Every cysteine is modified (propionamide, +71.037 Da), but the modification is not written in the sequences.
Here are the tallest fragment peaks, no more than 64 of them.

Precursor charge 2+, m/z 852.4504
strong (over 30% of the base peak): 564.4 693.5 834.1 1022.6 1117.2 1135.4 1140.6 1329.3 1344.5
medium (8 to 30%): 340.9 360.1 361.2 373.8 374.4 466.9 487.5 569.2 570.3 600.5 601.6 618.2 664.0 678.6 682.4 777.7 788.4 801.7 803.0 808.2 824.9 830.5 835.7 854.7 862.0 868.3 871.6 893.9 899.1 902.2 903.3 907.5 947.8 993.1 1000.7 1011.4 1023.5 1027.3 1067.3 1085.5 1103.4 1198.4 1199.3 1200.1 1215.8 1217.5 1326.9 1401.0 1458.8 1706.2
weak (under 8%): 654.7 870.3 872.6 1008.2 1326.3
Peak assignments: [(360.1, "y3+"), (564.4, "y5+"), (569.2, "b6+"), (570.3, "b6+ isotope"), (654.7, "a7+"), (682.4, "b7+"), (693.5, "y6+"), (788.4, "y7-H2O+"), (803.0, "y15++"), (870.3, "a9+"), (907.5, "y8+"), (1011.4, "b10+"), (1022.6, "y9+"), (1023.5, "y9+ isotope"), (1135.4, "y10+"), (1140.6, "b11+"), (1344.5, "b13+"), (1458.8, "b14+")]
Possible identities:
  VIGADIIDTIEGFNAR [99%]
PTMs: none | Elemental formula: C75H122N20O25 | Share of listed intensity explained: 41% | Bond coverage: 8 of 15 | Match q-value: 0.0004 | Species: Eubacterium maltosivorans

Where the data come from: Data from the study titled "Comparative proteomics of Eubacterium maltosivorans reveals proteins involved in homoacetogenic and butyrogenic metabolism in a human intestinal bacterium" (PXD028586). Sample from Eubacterium maltosivorans. The sample: material: cells; time: late exponential phase. Enzymatic digestion was performed using trypsin. The spectra come from LTQ Orbitrap, and fragmentation was by CID. The fragment scans are low resolution (about ±0.5 m/z).